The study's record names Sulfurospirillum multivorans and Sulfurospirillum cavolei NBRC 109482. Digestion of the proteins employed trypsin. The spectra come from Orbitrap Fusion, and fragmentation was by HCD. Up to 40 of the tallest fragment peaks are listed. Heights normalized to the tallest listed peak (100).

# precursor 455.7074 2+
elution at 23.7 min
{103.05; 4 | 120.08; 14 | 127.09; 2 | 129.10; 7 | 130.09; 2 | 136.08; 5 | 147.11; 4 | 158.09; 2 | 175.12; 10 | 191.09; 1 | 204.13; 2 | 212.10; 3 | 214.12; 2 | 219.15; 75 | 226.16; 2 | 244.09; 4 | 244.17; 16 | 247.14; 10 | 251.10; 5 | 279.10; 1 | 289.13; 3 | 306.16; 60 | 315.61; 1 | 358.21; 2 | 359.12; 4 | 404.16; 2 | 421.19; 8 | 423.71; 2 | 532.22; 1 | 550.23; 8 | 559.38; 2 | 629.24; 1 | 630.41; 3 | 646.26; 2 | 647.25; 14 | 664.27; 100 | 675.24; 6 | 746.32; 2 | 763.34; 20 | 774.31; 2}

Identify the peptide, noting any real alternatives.
FVNEDMR (0.99)

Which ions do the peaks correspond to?
imm. F: 120.08
y1-NH3+: 158.09
y1+: 175.12
int(VN): 214.12
a2+: 219.15
int(NE): 244.09
b2+: 247.14
y2-NH3+: 289.13
y2+: 306.16
int(NED): 359.12
y3-NH3+: 404.16
y3+: 421.19
y4-H2O+: 532.22
y4+: 550.23
y5-H2O+: 646.26
y5-NH3+: 647.25
y5+: 664.27
y6-NH3+: 746.32
y6+: 763.34

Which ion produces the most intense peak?
m/z 664.27 is labelled y5+, which refers to the last 5 residues (NEDMR), charge 1+.

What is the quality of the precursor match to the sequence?
Referenced to the computed m/z of 455.7080, the error is -1.3 ppm.

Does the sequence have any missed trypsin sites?
Missed sites: 0.